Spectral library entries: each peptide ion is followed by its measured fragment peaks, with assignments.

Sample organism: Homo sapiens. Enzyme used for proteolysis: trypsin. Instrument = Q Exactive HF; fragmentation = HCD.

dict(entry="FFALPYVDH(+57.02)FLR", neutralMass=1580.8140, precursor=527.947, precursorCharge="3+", data={120.081: (999, "immonium F"), 136.076: (51, "immonium Y"), 157.133: (109, "internal-AL-CO"), 160.043: 19, 175.119: (61, "y1"), 176.020: 14, 178.053: 48, 183.149: 10, 185.129: (18, "internal-AL"), 191.118: (47, "internal-FA-CO"), 210.025: 15, 219.112: (74, "internal-FA"), 233.107: 17, 233.128: (198, "internal-PY-CO"), 244.229: 14, 261.123: (111, "internal-PY"), 267.149: (412, "a2"), 295.145: (136, "b2"), 295.175: 18, 315.180: (12, "y4++"), 318.157: 14, 366.181: (55, "b3"), 372.694: (49, "y5++"), 373.190: 16, 422.228: (122, "y6++"), 435.269: (16, "y3"), 495.263: 15, 503.759: (182, "y7++"), 543.769: (22, "y8-NH3++"), 552.285: (681, "y8++"), 608.831: (39, "y9++"), 629.351: (114, "y4"), 669.306: 19, 744.376: (165, "y5"), 843.445: (231, "y6"), 929.458: 37, 946.468: 20, 1006.513: (196, "y7"), 1086.538: (21, "y8-NH3"), 1103.563: (277, "y8")})
Match confidence: highly likely